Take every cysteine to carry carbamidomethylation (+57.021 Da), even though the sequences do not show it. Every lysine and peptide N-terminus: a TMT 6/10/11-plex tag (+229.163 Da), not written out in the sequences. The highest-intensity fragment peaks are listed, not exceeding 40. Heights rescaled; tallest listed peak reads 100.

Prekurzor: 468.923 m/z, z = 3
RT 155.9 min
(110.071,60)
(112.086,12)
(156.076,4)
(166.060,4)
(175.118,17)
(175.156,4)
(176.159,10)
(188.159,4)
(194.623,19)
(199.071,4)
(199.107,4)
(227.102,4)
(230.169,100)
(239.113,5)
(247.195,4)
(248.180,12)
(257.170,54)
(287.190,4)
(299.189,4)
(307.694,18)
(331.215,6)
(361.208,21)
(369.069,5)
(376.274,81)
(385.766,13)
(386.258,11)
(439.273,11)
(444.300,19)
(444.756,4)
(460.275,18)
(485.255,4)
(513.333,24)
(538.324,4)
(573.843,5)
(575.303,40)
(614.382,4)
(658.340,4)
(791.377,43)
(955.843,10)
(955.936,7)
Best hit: MVDTDTHK, secure
Bond coverage: 6 of 7 | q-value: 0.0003
Labelled peaks: 110.071 = imm H | 230.169 = cleaved tag | 239.113 = int. TH | 257.170 = y2^2 | 307.694 = y3^2 | 361.208 = b1 | 376.274 = y1 | 460.275 = b2 | 513.333 = y2 | 575.303 = b3 | 614.382 = y3 | 658.340 = b4-H2O | 791.377 = b5

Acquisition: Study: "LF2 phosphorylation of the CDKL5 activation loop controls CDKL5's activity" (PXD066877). The sample was sourced from Chlamydomonas reinhardtii. Experimental condition: method: TMT 6-plex, Q Exactive Plus. Protease for the digest: trypsin. Peptides were fragmented with HCD.